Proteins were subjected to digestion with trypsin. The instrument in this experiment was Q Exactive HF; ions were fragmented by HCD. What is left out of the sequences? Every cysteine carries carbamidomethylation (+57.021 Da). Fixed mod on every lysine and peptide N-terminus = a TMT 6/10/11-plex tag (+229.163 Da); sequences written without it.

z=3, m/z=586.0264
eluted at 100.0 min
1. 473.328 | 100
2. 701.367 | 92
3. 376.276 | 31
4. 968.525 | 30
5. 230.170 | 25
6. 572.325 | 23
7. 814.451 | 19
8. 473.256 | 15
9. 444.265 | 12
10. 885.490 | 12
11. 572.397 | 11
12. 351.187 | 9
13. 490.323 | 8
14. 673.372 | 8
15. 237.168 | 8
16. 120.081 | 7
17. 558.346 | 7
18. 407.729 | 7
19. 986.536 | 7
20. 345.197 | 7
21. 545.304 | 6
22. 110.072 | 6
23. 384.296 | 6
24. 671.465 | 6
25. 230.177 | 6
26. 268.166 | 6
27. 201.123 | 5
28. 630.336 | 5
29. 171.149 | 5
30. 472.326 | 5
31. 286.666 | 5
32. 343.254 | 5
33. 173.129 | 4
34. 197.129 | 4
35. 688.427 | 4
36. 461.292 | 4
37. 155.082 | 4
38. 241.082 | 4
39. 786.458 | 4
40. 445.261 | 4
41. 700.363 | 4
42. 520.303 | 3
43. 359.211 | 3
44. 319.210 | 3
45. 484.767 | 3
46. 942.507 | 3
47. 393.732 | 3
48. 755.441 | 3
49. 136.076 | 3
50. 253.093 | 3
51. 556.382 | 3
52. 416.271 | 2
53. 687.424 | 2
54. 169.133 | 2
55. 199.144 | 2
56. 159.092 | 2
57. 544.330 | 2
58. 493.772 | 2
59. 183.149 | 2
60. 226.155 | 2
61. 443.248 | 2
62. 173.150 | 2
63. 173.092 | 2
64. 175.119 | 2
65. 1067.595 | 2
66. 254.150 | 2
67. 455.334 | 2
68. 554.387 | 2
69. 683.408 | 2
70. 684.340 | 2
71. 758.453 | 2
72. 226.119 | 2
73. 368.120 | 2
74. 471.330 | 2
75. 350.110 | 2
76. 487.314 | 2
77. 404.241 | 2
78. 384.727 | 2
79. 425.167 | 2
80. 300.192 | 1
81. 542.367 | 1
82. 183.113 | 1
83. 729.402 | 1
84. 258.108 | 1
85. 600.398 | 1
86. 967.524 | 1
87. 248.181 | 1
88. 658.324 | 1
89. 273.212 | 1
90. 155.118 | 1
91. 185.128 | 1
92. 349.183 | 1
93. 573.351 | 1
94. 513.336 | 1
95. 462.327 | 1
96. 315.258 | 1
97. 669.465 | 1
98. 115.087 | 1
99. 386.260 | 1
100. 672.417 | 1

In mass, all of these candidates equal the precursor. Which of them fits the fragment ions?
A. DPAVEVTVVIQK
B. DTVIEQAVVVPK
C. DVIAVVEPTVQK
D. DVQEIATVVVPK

D
The matched b and y ions number 2 for A, 8 for B, 3 for C and 12 for D.

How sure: 0.99
Assigned peaks: {"155.082": "internal AT-H2O", "169.133": "internal VP-CO", "171.149": "internal VV-CO", "173.092": "internal AT", "173.129": "internal TV-CO", "183.113": "internal TV-H2O", "185.128": "internal IA", "197.129": "internal VP", "199.144": "internal VV", "201.123": "internal TV", "230.170": "whole tag", "237.168": "y2^2", "258.108": "internal QE", "300.192": "internal TVV", "345.197": "b1", "376.276": "y1", "416.271": "a2", "444.265": "b2", "473.328": "y2", "544.330": "a3", "554.387": "y3-H2O", "572.325": "b3", "572.397": "y3", "671.465": "y4", "673.372": "a4", "684.340": "b4-NH3", "701.367": "b4", "786.458": "a5", "814.451": "b5", "885.490": "b6", "968.525": "b7-H2O", "986.536": "b7", "1067.595": "b8-H2O"}